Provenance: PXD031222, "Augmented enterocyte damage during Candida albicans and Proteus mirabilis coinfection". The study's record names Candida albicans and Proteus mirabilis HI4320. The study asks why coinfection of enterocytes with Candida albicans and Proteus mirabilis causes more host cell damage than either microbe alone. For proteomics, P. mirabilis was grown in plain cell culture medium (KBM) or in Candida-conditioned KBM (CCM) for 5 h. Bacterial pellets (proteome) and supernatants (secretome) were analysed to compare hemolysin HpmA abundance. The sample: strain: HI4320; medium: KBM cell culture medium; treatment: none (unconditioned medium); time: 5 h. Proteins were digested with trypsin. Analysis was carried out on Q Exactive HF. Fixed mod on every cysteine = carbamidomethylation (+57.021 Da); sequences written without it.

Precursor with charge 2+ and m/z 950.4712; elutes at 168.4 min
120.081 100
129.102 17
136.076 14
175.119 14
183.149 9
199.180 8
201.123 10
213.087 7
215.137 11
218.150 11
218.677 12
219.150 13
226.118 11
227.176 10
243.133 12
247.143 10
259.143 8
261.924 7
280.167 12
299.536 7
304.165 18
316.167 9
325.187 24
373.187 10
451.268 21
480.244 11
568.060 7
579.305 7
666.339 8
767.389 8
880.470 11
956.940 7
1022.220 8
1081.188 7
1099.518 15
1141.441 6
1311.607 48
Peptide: GVFVSVPDMASIMDIYR
Posterior probability: 90%
Other possibilities: none
PTMs: none
Molecular formula: C85H134N20O25S2
Theoretical neutral mass: 1898.9270 Da
Share of listed intensity explained: 54%
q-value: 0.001
Species: Proteus mirabilis
Measured neutral mass: 1898.928 Da
Order not shown by the fragments: G1-F3, V4-V6, P7-D8, M9-D14, I15-Y16
Ion assignments:
120.081 100 immonium F
129.102 17 a2
136.076 14 immonium Y
175.119 14 y1
183.149 9 none
199.180 8 none
201.123 10 SI internal
213.087 7 PD internal
215.137 11 none
218.150 11 none
218.677 12 none
219.150 13 VF-28 internal
226.118 11 none
227.176 10 none
243.133 12 none
247.143 10 VF internal
259.143 8 none
261.924 7 none
280.167 12 none
299.536 7 none
304.165 18 b3
316.167 9 none
325.187 24 none
373.187 10 none
451.268 21 y3
480.244 11 none
568.060 7 none
579.305 7 none
666.339 8 none
767.389 8 none
880.470 11 none
956.940 7 none
1022.220 8 none
1081.188 7 none
1099.518 15 y9
1141.441 6 none
1311.607 48 y11